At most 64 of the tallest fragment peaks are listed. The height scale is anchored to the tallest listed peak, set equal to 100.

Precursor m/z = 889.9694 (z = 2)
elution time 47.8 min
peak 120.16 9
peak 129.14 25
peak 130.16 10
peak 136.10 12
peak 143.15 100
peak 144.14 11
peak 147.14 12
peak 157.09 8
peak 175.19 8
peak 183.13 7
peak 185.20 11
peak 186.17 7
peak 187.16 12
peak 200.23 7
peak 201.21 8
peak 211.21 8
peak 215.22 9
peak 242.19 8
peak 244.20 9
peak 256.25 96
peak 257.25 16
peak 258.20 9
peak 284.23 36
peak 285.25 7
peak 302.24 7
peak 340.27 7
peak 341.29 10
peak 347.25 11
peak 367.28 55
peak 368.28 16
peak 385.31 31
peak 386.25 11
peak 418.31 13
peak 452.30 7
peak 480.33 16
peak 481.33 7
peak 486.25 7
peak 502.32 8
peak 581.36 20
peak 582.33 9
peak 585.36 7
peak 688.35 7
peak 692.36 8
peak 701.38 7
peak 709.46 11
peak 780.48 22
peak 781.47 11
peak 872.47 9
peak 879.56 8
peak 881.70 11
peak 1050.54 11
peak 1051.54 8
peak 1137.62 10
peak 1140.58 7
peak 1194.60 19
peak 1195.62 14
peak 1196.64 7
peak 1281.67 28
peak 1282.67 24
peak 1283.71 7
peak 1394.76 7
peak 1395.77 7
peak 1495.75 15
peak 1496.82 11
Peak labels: 147.14 y1, 347.25 y3, 418.31 y4, 581.36 y5, 709.46 y6, 780.48 y7, 879.56 y8, 1050.54 y10, 1137.62 y11, 1194.60 y12, 1281.67 y13, 1394.76 y14, 1495.75 y15, 284.23 b2, 385.31 b3, 585.36 b5, 129.14 y1-18, 692.36 y6-17, 367.28 b3-18, 480.33 b4-18, 143.15 a1, 256.25 a2, 701.38 a7, 136.10 imm(Y), 368.28 b3-18 iso1, 386.25 b3 iso1, 582.33 y5 iso1, 781.47 y7 iso1, 1051.54 y10 iso1, 1195.62 y12 iso1, 1282.67 y13 iso1, 1395.77 y14 iso1, 1496.82 y15 iso1
First choice: (cam)-IITISGSGNVAQYAAEK
Confidence: 0.65
Runners-up: none
Observed mass: 1777.924 Da

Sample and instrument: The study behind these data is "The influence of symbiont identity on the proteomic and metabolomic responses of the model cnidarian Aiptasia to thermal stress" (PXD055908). organism=Exaiptasia diaphana. Conditions of this sample: material: host tissue fraction (symbionts removed). Protein digestion was performed with trypsin. Precursors were fragmented using HCD; instrument: Orbitrap Fusion Lumos. Fragment m/z values are accurate only to about 0.5.